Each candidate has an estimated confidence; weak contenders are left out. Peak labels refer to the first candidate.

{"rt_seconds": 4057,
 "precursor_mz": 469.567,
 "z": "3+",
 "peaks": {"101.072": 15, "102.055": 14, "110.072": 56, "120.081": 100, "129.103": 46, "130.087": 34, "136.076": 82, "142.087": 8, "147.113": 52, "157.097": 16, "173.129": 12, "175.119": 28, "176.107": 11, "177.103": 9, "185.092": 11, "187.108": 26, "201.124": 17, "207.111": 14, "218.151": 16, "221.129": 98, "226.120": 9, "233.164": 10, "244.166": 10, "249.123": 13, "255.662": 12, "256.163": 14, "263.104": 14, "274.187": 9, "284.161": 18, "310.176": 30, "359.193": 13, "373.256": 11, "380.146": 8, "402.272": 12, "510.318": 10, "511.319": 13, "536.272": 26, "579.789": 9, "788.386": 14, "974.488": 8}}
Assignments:
| m/z | ion |
|---|---|
| 147.113 | y1+ +K |
| 310.176 | y2+ +Y |
| 788.386 | y6+ |
| 974.488 | y7+ +K[Carboxymethyl] |
| 536.272 | y8++ +P |
| 579.789 | y9++ +S |
| 249.123 | b2+ +TF |
| 129.103 | y1-H2O+ |
| 130.087 | y1-NH3+ |
| 221.129 | a2+ |
| 157.097 | int(SP-CO) |
| 185.092 | int(SP) |
| 256.163 | int(PK[Carboxymethyl]-CO) |
| 284.161 | int(PK[Carboxymethyl]) |
| 380.146 | int(SEY) |
| 102.055 | Imm-E |
| 120.081 | Imm-F |
| 136.076 | Imm-Y |
Likeliest peptide: TFSPK[Carboxymethyl]SEYVYK
Probability correct: 0.75
Observed mass: 1405.679 Da

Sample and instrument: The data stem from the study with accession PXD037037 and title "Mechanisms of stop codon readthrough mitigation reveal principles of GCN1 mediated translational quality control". Organisms in this study: Caenorhabditis elegans and Homo sapiens. Proteolytic enzyme: trypsin. The measurements used Q Exactive HF as the mass spectrometer and HCD for fragmentation.